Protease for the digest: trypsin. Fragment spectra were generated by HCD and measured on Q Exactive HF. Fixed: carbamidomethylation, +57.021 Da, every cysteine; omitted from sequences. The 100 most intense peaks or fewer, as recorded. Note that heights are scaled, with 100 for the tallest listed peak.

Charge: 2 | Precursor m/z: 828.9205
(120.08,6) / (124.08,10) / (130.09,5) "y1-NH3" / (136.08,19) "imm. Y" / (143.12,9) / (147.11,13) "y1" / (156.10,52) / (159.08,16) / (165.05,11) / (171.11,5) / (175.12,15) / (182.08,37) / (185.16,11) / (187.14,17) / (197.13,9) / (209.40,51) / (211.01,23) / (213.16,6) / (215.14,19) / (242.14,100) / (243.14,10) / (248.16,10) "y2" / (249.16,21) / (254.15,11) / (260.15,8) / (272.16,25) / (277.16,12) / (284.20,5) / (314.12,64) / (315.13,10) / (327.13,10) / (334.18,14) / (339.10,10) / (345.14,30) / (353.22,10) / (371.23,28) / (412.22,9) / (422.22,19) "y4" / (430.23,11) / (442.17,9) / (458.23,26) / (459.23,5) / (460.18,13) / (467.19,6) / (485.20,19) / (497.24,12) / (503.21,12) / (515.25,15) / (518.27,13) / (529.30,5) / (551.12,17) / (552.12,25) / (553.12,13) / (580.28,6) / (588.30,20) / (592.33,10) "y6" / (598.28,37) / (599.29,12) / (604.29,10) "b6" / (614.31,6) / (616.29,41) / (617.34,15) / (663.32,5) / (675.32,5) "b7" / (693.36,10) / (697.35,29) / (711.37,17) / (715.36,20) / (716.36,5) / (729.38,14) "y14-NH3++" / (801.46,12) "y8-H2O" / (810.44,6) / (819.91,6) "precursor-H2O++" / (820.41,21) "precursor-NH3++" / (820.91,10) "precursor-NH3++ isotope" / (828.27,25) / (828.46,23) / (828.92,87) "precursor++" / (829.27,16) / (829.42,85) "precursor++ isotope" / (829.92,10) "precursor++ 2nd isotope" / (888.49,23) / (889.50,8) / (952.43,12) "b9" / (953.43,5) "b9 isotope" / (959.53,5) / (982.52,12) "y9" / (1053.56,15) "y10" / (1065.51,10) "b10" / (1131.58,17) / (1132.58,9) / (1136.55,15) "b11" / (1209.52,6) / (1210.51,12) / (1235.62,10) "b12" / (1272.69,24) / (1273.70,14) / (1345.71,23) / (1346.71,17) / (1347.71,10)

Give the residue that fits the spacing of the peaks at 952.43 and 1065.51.
Difference 113.08, in line with leucine or isoleucine (L/I) (residue mass 113.08).

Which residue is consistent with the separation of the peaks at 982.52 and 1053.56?
The separation is 71.04, consistent with alanine (A) at residue mass 71.04.

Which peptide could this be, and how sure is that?
(pyro)-QALGNHAYNIAVSSTK (very strong, 99%)

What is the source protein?
3-oxoacyl-[acyl-carrier-protein] synthase 2 (fabF, P73283), residues 324 to 339.